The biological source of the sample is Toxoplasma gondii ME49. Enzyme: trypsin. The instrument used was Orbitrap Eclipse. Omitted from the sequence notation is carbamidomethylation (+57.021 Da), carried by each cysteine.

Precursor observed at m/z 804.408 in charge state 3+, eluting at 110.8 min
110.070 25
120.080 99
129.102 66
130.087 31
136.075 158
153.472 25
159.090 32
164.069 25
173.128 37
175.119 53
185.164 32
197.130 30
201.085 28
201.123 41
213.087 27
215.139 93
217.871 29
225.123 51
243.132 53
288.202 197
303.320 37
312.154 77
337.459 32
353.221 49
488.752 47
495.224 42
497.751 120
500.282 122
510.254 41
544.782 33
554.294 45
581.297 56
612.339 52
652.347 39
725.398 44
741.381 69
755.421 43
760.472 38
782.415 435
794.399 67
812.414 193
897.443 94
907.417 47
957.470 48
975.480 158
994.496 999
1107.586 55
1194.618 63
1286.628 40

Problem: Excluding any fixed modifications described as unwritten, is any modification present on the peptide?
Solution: No reportable modification.

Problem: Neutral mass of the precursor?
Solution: Take the m/z, subtract 1.00728, multiply what remains by 3, and you get 2410.202 Da.

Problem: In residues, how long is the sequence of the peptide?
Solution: Peptide length = 23 residues.

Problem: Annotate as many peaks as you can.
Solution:
y1	175.119
y2	288.202
y4	500.282
y6	725.398
y7	782.415
y8	897.443
y9	994.496
y9^2	497.751
y10	1107.586
y10^2	554.294
y11	1194.618
b2	243.132
b8	741.381
b9	812.414
b10	975.480
y9-18^2	488.752
b2-18	225.123
b5-18	510.254
b6-18	581.297
b9-18	794.399
b10-18	957.470
b13-18	1286.628
a2	215.139
internal SL-28	173.128
internal SL	201.123
internal PD	213.087
imm(Y)	136.075

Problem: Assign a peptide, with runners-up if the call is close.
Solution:
1) ELGVEAAAAYLESLPDGPQPDLR, probability 99%